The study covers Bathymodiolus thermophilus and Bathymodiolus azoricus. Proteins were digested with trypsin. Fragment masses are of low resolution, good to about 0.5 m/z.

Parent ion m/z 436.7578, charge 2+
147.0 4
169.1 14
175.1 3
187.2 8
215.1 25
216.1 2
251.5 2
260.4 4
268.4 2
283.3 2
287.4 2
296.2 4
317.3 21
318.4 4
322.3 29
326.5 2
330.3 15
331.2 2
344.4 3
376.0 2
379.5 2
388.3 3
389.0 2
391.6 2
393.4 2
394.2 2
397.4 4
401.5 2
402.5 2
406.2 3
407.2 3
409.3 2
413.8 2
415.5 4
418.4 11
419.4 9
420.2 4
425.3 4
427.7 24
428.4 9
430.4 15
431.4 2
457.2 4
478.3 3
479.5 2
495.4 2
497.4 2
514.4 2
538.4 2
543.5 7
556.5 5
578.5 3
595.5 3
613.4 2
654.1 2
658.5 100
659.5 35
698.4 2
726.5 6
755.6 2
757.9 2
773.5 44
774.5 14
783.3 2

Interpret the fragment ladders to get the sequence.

The uncharged mass of the precursor at m/z 436.7578 (2+) is 871.501 Da.

y series read C-terminus first; origin at water plus a proton (19.018):
y2 260.4: +241.4 = a gap consistent with K/Q + L/I
y3 317.3: +56.9 = G
y4 430.4: +113.1 = L/I
y5 543.5: +113.1 = L/I
y6 658.5: +115.0 = D
y7 773.5: +115.0 = D
Subtract the last y ion from the whole peptide (MH+): 99.0 = V

From the N-terminus, the b series, with one proton (1.007) as its origin:
b2 215.1: +214.1 = a gap consistent with D + V, or L/I + T
b3 330.3: +115.2 = D
b5 556.5: +226.2 = a gap consistent with E + P, or L/I + L/I
b7 726.5: +170.0 = a gap consistent with A + V, or G + L/I
MH+ - H2O - last b ion: 128.0 = K/Q

Between the cleavages of b 726.5 and y 260.4, by the precursor mass: 113.4 = L/I

Result: VDDLLGLK, 871.501 Da (calculated). Note that the steps do not separate L from I or K from Q.

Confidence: almost certain
Explained peaks: y6 at 658.5, y7 at 773.5, y6 13C at 659.5, b2 at 215.1, precursor-H2O^2 at 427.7, y3 at 317.3, y4 at 430.4, b3 at 330.3, y7 13C at 774.5, a2 at 187.2, y5 at 543.5, b7 at 726.5, b5 at 556.5, y2 at 260.4, b4-H2O at 425.3, b6-H2O at 595.5, y4 13C at 431.4